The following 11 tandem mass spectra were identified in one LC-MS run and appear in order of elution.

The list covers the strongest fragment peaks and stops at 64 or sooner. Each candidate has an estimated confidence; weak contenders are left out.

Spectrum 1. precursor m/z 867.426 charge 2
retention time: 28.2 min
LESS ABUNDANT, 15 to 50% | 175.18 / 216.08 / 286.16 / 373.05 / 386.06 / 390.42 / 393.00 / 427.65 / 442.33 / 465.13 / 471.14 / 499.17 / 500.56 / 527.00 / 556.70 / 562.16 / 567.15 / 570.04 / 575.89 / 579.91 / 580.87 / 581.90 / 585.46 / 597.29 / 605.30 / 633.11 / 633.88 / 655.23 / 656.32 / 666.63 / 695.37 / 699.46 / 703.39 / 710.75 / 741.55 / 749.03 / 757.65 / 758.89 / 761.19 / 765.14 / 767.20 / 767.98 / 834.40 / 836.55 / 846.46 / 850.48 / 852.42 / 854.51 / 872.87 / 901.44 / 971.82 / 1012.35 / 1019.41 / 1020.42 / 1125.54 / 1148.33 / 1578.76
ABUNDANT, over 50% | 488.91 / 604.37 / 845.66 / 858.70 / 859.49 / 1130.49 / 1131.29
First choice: AEETQRSVNDLTSQR
ID confidence: 90%
Peak annotations: {"175.18": "y1", "286.16": "y2-NH3", "390.42": "y3", "604.37": "y5", "605.30": "y5 isotope", "767.20": "y13^2", "858.70": "p-H2O^2", "901.44": "b8", "1019.41": "y9", "1130.49": "b10"}

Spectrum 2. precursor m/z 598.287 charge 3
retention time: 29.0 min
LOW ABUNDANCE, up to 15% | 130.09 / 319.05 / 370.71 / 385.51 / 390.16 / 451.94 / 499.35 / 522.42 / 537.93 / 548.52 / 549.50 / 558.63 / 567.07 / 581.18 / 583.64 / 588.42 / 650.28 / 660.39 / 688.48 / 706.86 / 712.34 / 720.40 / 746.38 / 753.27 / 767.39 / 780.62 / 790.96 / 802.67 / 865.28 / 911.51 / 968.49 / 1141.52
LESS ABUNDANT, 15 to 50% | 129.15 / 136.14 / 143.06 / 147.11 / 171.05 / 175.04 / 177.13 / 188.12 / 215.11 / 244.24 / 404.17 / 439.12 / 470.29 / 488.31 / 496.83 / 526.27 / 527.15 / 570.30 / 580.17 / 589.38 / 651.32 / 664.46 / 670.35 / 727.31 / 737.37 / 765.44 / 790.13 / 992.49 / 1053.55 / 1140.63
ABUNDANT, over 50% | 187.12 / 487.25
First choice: TISVDHSSTGASYPSQR
ID confidence: 99%
Peak annotations: {"136.14": "Imm-Y", "175.04": "y1", "187.12": "a2", "215.11": "b2", "244.24": "y4^2", "370.71": "b7^2", "390.16": "y3", "487.25": "y4", "488.31": "y4 isotope", "527.15": "y10^2 or y15^3", "650.28": "y5", "712.34": "a7", "737.37": "y6", "790.13": "y15^2", "1053.55": "y10", "1140.63": "y11", "1141.52": "y11 isotope"}

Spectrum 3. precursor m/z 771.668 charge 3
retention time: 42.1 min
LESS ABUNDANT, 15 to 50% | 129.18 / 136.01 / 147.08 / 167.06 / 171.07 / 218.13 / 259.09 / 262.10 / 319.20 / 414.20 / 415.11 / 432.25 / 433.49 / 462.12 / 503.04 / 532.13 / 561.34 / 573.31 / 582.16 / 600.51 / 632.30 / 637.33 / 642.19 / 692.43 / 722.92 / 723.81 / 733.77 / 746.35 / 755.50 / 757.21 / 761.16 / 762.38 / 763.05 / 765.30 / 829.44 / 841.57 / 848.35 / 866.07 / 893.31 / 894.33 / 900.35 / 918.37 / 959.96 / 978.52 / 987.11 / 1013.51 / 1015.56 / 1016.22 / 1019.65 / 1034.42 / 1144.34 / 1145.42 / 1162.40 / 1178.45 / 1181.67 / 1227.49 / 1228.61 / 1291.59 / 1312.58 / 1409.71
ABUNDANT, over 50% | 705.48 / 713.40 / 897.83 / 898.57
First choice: EM[Oxidation]NERLEDEEEM[Oxidation]NAELTAK
ID confidence: 99%
Peak annotations: {"147.08": "y1", "218.13": "y2", "259.09": "b2-H2O", "319.20": "y3", "414.20": "y4-H2O", "432.25": "y4", "561.34": "y5", "582.16": "b9^2", "632.30": "y6", "637.33": "b10-H2O^2", "746.35": "y7", "763.05": "y13^2", "841.57": "b13^2", "893.31": "y8", "894.33": "y8 isotope", "897.83": "y15^2", "900.35": "b7-H2O", "918.37": "b7", "1145.42": "b9-NH3", "1162.40": "b9", "1291.59": "b10"}

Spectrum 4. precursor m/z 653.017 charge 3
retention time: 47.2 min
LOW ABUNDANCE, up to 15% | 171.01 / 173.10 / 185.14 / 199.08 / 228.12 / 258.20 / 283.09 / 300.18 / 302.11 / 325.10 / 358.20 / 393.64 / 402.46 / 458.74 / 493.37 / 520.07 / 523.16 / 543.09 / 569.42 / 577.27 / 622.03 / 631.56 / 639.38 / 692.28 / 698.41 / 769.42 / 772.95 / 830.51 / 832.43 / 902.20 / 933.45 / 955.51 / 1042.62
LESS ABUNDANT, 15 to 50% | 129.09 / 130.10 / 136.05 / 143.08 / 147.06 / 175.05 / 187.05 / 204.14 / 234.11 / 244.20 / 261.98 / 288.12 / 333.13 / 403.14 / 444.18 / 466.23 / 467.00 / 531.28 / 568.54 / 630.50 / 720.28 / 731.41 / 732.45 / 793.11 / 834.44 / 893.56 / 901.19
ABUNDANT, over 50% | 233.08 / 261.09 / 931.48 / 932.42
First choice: GVSEPRETVTAVTVQDLR
ID confidence: 99%
Peak annotations: {"129.09": "a2", "175.05": "y1", "244.20": "b3", "288.12": "y2", "403.14": "y3", "531.28": "y4", "630.50": "y5", "731.41": "y6", "732.45": "y6 isotope", "793.11": "y14^2", "830.51": "y7", "901.19": "y16^2", "955.51": "b9"}

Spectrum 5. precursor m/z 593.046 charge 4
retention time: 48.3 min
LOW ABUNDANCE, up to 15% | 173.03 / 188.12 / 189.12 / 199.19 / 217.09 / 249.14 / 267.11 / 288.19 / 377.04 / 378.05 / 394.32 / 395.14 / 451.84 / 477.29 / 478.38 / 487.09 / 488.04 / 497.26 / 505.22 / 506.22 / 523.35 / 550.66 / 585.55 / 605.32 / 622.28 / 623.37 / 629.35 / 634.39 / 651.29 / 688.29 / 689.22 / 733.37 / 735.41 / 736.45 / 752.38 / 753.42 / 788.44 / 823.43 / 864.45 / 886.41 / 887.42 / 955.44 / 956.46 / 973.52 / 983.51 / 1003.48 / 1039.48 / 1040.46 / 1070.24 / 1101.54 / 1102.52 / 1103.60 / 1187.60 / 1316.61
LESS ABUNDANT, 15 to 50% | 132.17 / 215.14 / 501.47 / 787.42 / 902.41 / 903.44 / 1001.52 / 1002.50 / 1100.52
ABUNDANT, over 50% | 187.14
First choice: TIETRDGEVVSEATQQQHEVL
ID confidence: 99%
Peak annotations: {"132.17": "y1", "187.14": "a2", "215.14": "b2", "249.14": "y4^2", "451.84": "b8^2", "497.26": "y4", "501.47": "b9^2", "585.55": "b11-H2O^2", "688.29": "a6", "735.41": "y6-H2O", "753.42": "y6", "902.41": "b8", "903.44": "b8 isotope", "973.52": "a9", "983.51": "b9-H2O", "1001.52": "b9", "1002.50": "b9 isotope", "1070.24": "b19^2", "1100.52": "b10", "1101.54": "b10 isotope", "1187.60": "b11", "1316.61": "b12"}

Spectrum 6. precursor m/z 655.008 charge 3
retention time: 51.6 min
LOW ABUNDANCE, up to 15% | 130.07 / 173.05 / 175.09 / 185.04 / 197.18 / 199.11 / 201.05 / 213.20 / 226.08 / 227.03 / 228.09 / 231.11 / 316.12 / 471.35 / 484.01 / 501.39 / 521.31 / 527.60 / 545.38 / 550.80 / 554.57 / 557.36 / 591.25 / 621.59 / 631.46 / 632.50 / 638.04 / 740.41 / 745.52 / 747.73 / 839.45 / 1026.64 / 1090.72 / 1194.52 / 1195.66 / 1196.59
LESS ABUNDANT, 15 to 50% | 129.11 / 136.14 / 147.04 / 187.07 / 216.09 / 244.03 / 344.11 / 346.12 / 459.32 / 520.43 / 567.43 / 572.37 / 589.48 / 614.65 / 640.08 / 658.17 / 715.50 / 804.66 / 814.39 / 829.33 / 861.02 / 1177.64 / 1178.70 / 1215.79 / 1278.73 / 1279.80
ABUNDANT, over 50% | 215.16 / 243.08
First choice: LELDDVTSNM[Oxidation]EQIIKAK
ID confidence: 99%
Peak annotations: {"129.11": "y1-H2O", "147.04": "y1", "201.05": "y2-NH3", "215.16": "a2", "243.08": "b2", "346.12": "y3", "459.32": "y4", "572.37": "y5", "589.48": "y10^2", "640.08": "y11^2", "804.66": "y14^2", "829.33": "y7", "861.02": "y15^2", "1177.64": "y10", "1278.73": "y11", "1279.80": "y11 isotope"}

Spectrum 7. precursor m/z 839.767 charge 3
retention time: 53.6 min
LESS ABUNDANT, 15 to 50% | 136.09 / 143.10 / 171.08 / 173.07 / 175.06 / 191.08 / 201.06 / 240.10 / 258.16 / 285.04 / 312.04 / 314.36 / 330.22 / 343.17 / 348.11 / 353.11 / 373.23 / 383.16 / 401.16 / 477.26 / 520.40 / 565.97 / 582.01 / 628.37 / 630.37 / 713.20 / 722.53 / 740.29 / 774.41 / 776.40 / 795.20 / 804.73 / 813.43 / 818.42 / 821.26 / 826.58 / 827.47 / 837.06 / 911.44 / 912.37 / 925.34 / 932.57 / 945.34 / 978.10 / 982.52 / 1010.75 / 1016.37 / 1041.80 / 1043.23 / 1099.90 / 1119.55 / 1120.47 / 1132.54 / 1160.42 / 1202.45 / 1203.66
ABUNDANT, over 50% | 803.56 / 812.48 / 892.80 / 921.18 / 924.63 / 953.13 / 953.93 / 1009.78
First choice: VASIEIGPVSGQIM[Oxidation]HAVGEEGGHVK
ID confidence: 99%
Peak annotations: {"143.10": "a2", "171.08": "b2", "258.16": "b3", "353.11": "b4-H2O", "383.16": "y3", "477.26": "b10^2", "812.48": "y8", "813.43": "y8 isotope", "826.58": "y16^2", "911.44": "y9", "924.63": "y18^2", "953.13": "y19^2", "982.52": "y10", "1009.78": "y20^2", "1119.55": "y11"}

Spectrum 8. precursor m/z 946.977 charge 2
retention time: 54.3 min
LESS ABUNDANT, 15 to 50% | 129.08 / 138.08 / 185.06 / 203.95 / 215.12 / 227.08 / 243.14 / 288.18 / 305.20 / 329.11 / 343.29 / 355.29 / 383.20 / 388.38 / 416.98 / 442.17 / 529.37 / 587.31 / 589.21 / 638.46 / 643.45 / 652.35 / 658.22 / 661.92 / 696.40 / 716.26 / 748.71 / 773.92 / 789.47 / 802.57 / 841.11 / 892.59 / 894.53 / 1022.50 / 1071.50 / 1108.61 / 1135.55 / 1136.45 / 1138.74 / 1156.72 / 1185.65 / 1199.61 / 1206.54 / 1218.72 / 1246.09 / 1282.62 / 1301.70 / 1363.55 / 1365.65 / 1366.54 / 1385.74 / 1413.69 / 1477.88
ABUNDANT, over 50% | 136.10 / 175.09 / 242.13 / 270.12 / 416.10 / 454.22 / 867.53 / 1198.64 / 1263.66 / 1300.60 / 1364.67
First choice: MRQYPGSWAEGTLQLR
ID confidence: 98%
Peak annotations: {"136.10": "Imm-Y", "175.09": "y1", "270.12": "b2-H2O or y2-H2O", "288.18": "y2 or b2", "388.38": "a3", "416.10": "b3 or y3", "529.37": "y4", "658.22": "b5-H2O or y12^2", "716.26": "b6-NH3", "802.57": "b7-H2O", "1206.54": "b10", "1263.66": "b11", "1364.67": "b12", "1365.65": "b12 isotope", "1477.88": "y13"}

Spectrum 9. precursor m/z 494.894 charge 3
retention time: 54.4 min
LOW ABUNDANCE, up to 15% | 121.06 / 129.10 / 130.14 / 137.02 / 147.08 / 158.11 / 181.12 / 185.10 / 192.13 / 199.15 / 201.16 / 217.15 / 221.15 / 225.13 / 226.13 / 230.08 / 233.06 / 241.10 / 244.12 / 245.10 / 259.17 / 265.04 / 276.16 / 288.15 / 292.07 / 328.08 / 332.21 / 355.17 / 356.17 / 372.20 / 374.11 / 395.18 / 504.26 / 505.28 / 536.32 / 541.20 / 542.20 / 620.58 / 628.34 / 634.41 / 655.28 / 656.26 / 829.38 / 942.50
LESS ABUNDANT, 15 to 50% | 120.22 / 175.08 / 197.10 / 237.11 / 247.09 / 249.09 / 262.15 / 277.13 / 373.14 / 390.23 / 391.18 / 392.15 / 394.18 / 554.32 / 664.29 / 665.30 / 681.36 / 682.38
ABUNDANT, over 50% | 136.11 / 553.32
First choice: YTFENFQYQSR
ID confidence: 99%
Peak annotations: {"120.22": "Imm-F", "136.11": "Imm-Y", "158.11": "y1-NH3", "175.08": "y1", "237.11": "a2", "244.12": "y2-H2O", "245.10": "y2-NH3", "247.09": "b2-H2O", "262.15": "y2", "265.04": "b2", "277.13": "y4^2", "328.08": "b5^2", "332.21": "y5-H2O^2", "372.20": "y3-H2O", "390.23": "y3", "394.18": "b3-H2O", "395.18": "b3-H2O isotope", "536.32": "y8^2 or y4-NH3", "541.20": "b4", "553.32": "y4", "554.32": "y4 isotope", "655.28": "b5", "656.26": "b5 isotope", "664.29": "y5-NH3", "665.30": "y5-NH3 isotope", "681.36": "y5", "682.38": "y5 isotope", "942.50": "y7"}

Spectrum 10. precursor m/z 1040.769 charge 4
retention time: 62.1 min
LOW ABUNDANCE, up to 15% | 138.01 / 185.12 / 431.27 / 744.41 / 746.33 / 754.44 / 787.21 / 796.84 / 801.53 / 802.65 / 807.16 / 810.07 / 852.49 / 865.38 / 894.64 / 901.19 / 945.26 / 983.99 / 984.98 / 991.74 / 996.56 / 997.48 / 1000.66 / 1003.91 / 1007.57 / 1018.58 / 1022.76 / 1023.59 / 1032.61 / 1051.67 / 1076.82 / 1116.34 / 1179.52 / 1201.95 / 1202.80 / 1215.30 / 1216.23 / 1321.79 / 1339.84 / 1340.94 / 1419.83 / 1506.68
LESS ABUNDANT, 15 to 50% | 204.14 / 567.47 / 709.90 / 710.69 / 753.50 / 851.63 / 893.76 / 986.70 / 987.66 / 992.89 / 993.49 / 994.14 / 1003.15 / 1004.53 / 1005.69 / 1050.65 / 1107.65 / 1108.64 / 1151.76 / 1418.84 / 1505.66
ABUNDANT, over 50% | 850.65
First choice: AENEAGVGHPSEPTEILSIEDPTSPPSPPLDLHVTDAGRK
ID confidence: 90%
Peak annotations: {"431.27": "y4", "709.90": "y13^2", "746.33": "y7", "753.50": "b15^2 or y14^2", "810.07": "b16^2", "850.65": "y16^2", "865.38": "b9", "992.89": "y19^2", "996.56": "y9", "1050.65": "y20^2", "1215.30": "y23^2", "1321.79": "y12", "1418.84": "y13", "1419.83": "y13 isotope", "1505.66": "b15 or y14"}

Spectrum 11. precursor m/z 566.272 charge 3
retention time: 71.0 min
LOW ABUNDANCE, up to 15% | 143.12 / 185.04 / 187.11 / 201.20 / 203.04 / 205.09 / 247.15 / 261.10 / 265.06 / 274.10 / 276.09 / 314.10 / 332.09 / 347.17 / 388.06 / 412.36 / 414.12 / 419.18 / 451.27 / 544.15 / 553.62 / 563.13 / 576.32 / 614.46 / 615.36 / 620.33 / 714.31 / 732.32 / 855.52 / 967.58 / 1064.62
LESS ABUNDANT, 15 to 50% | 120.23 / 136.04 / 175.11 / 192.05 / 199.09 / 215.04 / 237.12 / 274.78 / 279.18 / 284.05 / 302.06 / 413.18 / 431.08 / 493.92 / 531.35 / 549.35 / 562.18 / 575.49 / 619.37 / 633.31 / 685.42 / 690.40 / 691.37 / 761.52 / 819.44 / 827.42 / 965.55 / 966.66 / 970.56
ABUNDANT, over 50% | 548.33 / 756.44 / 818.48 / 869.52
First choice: [Acetyl]-GDSEMAVFGAAAPYLR
ID confidence: 99%
Peak annotations: {"120.23": "Imm-F", "136.04": "Imm-Y", "175.11": "y1", "187.11": "a2", "215.04": "b2", "274.10": "a3", "274.78": "y4^2", "284.05": "b3-H2O", "302.06": "b3", "413.18": "b4-H2O", "414.12": "b4-H2O isotope", "431.08": "b4", "451.27": "y3", "544.15": "b5-H2O", "548.33": "y4", "549.35": "y4 isotope", "562.18": "b5", "575.49": "b12^2", "619.37": "y5", "620.33": "y5 isotope", "633.31": "b6", "690.40": "y6", "691.37": "y6 isotope", "714.31": "b7-H2O", "732.32": "b7", "761.52": "y7", "818.48": "y8", "819.44": "y8 isotope", "965.55": "y9", "966.66": "y9 isotope", "1064.62": "y10"}

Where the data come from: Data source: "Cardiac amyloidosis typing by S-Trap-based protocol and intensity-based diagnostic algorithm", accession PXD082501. The sample is from Homo sapiens. The study proposes an S-Trap-based microproteomics workflow on laser-capture microdissected Congo-red-positive areas of endomyocardial biopsies, with an intensity-based scoring algorithm for amyloid typing. Mass spectrometry typing was compared with immunohistochemistry and clinical data in patients with cardiac amyloidosis and inconclusive immunohistochemistry or atypical phenotype. Sample details: material: endomyocardial biopsy, amyloid-rich microdissected area; clinical group: cardiac amyloidosis; extract: S-Trap tryptic digest. The digest was prepared with trypsin. MS2 spectra: HCD, acquired on Orbitrap Fusion. The fragment scans are low resolution (about ±0.5 m/z).